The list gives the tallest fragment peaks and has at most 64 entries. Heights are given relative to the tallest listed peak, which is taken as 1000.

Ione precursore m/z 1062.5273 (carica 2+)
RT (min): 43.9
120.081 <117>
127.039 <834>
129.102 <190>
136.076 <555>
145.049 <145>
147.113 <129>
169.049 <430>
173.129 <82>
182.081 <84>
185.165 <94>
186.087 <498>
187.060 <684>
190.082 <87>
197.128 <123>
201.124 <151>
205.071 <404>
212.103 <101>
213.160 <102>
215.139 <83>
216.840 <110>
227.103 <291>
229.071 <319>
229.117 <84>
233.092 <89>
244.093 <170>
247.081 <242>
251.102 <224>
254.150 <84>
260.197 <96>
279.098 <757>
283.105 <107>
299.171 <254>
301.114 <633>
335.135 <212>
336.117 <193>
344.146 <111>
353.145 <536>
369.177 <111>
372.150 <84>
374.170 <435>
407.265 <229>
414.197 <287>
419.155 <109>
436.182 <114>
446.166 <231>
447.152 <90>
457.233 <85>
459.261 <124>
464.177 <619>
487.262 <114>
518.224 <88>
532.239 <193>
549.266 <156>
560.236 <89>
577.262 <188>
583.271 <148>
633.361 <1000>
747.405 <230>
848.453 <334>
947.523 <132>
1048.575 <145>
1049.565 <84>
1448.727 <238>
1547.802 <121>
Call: YDGQIVGDDLTVTNPEFIK
Match confidence: 99%
Chemical formula: C95H146N22O33
Theoretical neutral mass: 2123.0423 Da
Explained intensity: 52%
Cleavages seen: 13 of 18
Observed mass: 2123.040 Da
Order not shown by the fragments: Y1-D2, G7-L10, P15-E16
Assignments: 120.081 -> immonium F, 129.102 -> y1-H2O, 136.076 -> immonium Y, 147.113 -> y1, 251.102 -> a2, 260.197 -> y2, 279.098 -> b2, 299.171 -> int GQI, 301.114 -> int DGQ, 336.117 -> b3, 344.146 -> int DDL, 374.170 -> int PEF, 407.265 -> y3, 414.197 -> int DGQI, 436.182 -> a4, 446.166 -> b4-H2O, 447.152 -> b4-NH3, 464.177 -> b4, 549.266 -> a5, 560.236 -> b5-NH3, 577.262 -> b5, 633.361 -> y5, 747.405 -> y6, 848.453 -> y7, 947.523 -> y8, 1048.575 -> y9, 1448.727 -> y13, 1547.802 -> y14

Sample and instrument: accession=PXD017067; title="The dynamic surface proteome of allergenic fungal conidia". Recorded for this sample: organism: Alternaria alternata; material: resting conidia. Digest: trypsin. MS instrument: Q Exactive.